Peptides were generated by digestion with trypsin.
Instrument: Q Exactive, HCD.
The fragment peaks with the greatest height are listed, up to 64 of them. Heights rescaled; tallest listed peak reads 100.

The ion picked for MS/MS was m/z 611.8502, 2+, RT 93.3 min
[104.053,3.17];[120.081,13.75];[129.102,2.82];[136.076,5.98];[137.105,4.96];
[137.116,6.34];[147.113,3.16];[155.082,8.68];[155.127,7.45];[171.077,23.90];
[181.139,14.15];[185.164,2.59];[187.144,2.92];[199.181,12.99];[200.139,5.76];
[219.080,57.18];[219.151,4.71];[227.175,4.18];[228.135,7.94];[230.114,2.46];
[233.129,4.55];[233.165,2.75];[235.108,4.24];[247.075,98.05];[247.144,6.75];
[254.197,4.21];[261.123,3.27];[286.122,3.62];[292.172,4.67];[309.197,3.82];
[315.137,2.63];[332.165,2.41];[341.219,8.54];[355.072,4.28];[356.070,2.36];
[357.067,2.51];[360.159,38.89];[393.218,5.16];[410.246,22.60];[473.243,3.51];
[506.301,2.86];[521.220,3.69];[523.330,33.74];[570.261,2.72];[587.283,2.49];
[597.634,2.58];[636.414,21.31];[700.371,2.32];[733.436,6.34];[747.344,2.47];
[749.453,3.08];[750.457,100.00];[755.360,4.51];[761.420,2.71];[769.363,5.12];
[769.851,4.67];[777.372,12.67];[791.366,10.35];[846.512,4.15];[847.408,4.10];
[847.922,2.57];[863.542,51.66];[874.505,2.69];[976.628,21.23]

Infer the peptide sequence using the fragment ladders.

Converting the precursor at m/z 611.8502 (2+) to neutral mass gives 1221.686 Da.

For the y series, read from the C-terminus and start from water plus a proton (19.018):
y1 181.139: +162.121 = R(+6.02)
y2 309.197: +128.058 = Q
y3 410.246: +101.049 = T
y4 523.330: +113.084 = L/I
y5 636.414: +113.084 = L/I
y6 750.457: +114.043 = N
y7 863.542: +113.085 = L/I
y8 976.628: +113.086 = L/I
Intact peptide (MH+) less the final y ion: 246.07 = perhaps D + M (order unknown)

In the b series, reading runs from the N-terminus and begins at a proton (1.007):
b2 247.075: +246.068 = perhaps D + M (order unknown)
b3 360.159: +113.084 = L/I
b4 473.243: +113.084 = L/I
b5 587.283: +114.040 = N
b6 700.371: +113.088 = L/I

Putting the steps together: <gap 246.068>LLNLLTQR[Label:13C(6)]. This is not a full sequence. Any L could be I.

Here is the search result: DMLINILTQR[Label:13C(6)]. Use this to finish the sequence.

246.068 = DM (calculated 246.067)
Calculated mass 1221.685 Da; observed 1221.686 Da.

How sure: 99%
Peak assignments: immonium M = 104.053, y1 = 181.139, int(LI-28) = 199.181, int(IN-28) = 200.139, a2 = 219.080, int(LI) = 227.175, int(IN) = 228.135, int(TQ) = 230.114, b2 = 247.075, y2-17 = 292.172, y2 = 309.197, a3 = 332.165, int(LIN) = 341.219, b3 = 360.159, y3-17 = 393.218, y3 = 410.246, b4 = 473.243, y4-17 = 506.301, y4 = 523.330, b5-17 = 570.261, b5 = 587.283, y5 = 636.414, b6 = 700.371, y6-17 = 733.436, y6 = 750.457, y7-17 = 846.512, y7 = 863.542, y8 = 976.628